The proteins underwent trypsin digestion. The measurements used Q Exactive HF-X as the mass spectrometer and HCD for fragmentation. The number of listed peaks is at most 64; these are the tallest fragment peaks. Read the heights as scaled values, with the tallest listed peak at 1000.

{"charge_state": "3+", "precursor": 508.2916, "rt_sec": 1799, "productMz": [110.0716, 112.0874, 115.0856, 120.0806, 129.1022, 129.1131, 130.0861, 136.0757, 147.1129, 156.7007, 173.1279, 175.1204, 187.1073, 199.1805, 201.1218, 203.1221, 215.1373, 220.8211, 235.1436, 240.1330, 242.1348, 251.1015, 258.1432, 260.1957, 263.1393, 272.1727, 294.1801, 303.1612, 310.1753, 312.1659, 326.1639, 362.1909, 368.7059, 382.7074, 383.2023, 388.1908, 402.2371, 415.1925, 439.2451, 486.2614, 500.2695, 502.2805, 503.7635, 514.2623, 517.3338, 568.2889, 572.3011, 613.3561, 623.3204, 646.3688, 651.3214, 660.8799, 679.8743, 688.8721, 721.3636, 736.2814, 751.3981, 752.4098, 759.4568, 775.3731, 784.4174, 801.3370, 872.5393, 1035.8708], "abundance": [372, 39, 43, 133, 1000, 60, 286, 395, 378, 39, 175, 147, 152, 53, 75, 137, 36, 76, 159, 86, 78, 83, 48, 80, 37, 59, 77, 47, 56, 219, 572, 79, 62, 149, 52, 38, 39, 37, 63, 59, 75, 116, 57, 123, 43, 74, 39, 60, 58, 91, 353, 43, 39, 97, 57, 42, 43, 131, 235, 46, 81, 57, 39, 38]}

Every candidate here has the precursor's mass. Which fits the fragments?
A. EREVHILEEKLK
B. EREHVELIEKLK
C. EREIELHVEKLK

Candidate A. Matches (b and y ions) = 15 for A, 10 for B and 7 for C.

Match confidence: probable
Fragment annotation: 147.1129 -> y1 | 260.1957 -> y2 | 517.3338 -> y4 | 646.3688 -> y5 | 759.4568 -> y6 | 872.5393 -> y7 | 415.1925 -> b3 | 514.2623 -> b4 | 651.3214 -> b5 | 326.1639 -> b5++ | 382.7074 -> b6++ | 439.2451 -> b7++ | 503.7635 -> b8++ | 568.2889 -> b9++ | 688.8721 -> b11++ | 129.1022 -> y1-H2O | 130.0861 -> y1-NH3 | 679.8743 -> b11-H2O++ | 623.3204 -> a5 | 502.2805 -> p-H2O+++ | 240.1330 -> int(EK-H2O) | 258.1432 -> int(EK) | 500.2695 -> int(LEEK) | 110.0716 -> immonium H | 112.0874 -> immonium R-NH3 | 129.1131 -> immonium R